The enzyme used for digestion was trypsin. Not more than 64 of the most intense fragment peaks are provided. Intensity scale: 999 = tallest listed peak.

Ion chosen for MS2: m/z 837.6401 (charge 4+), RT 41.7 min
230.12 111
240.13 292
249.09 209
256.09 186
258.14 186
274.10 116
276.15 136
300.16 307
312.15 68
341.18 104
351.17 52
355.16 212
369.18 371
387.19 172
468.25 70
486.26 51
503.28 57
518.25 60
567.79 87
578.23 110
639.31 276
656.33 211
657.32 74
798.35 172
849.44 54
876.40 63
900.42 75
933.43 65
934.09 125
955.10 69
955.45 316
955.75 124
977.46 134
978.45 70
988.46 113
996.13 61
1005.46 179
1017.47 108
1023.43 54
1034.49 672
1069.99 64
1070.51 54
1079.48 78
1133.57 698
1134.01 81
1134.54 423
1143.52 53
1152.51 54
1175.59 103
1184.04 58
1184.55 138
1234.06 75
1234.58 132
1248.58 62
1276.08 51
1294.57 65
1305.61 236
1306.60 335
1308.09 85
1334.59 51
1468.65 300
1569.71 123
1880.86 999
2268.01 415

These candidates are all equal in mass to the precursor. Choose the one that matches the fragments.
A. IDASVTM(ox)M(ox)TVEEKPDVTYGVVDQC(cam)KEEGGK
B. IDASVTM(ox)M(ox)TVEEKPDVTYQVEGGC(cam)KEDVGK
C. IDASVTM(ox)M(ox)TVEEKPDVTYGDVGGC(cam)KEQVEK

Best fit: C
Matched b and y ions per candidate: 10 for A, 9 for B and 16 for C.

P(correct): 99%
Fragment ions:
m/z 249.09: int. TM(ox)
m/z 256.09: int. DAS-H2O
m/z 258.14: y2-H2O
m/z 274.10: int. DAS
m/z 276.15: y2
m/z 300.16: b3
m/z 312.15: int. PDV
m/z 341.18: int. KPD
m/z 369.18: b4-H2O
m/z 387.19: b4
m/z 468.25: b5-H2O
m/z 486.26: b5
m/z 503.28: y4
m/z 977.46: y8
m/z 1017.47: y9-NH3
m/z 1034.49: y9
m/z 1133.57: y10
m/z 1134.01: y20²⁺
m/z 1234.06: y22²⁺
m/z 1248.58: y11
m/z 1294.57: b24²⁺
m/z 1305.61: y12
m/z 1468.65: y13
m/z 1569.71: y14
m/z 1880.86: y17